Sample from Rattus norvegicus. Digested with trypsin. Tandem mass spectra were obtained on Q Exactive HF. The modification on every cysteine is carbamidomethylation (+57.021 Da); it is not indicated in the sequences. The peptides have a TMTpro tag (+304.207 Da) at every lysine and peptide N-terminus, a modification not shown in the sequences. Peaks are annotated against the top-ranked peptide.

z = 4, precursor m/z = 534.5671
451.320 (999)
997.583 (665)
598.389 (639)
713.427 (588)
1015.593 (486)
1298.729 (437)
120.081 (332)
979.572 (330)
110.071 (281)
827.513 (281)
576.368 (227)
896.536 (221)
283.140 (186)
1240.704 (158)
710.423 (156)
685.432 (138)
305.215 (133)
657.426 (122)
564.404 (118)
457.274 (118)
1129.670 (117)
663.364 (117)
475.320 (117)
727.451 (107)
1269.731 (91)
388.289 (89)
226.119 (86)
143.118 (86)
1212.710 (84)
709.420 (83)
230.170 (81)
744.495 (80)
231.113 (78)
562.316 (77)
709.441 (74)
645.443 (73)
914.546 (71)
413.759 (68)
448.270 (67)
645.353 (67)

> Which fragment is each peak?
451.320 = y1, 598.389 = y2, 475.320 = b2, 576.368 = b3, 713.427 = b4, 413.759 = b5++, 457.274 = b6++, 709.420 = y3-NH3, 448.270 = b6-H2O++, 685.432 = a4, 226.119 = PQ internal, 283.140 = PQG internal, 110.071 = immonium H, 120.081 = immonium F, 305.215 = whole tag

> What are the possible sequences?
VATHLSTPQGLQFK
P(correct): 0.99

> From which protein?
Tenascin-R (Tnr, Q05546), residues 410 to 423.

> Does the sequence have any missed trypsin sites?
Missed sites: 0.